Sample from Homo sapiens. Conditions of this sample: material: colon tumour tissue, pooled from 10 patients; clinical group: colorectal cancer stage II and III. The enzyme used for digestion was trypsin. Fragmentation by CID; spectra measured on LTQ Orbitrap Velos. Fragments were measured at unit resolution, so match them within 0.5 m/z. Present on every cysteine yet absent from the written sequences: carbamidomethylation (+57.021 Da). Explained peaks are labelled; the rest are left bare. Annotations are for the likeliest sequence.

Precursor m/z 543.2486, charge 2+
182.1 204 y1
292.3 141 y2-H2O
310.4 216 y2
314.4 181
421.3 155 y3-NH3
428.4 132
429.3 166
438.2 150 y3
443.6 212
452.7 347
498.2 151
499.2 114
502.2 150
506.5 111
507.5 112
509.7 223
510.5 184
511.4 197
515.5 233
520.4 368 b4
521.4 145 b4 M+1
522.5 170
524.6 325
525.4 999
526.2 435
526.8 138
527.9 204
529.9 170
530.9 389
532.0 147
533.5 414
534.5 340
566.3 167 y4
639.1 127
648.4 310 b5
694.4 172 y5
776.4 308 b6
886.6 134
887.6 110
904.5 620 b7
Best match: EVYQQQQY
Estimated confidence: 0.99
Lower-ranked matches: n/a
Modifications: none | Precursor mass error: +0.1 ppm | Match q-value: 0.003 | Source protein: Heterogeneous nuclear ribonucleoprotein A/B (HNRNPAB, Q99729) | Residues: 233-240 | Protein's organism: Homo sapiens | Measured neutral mass: 1084.483 Da | Cleavage: one end was not made by the enzyme | Order taken from the database: E1-Y3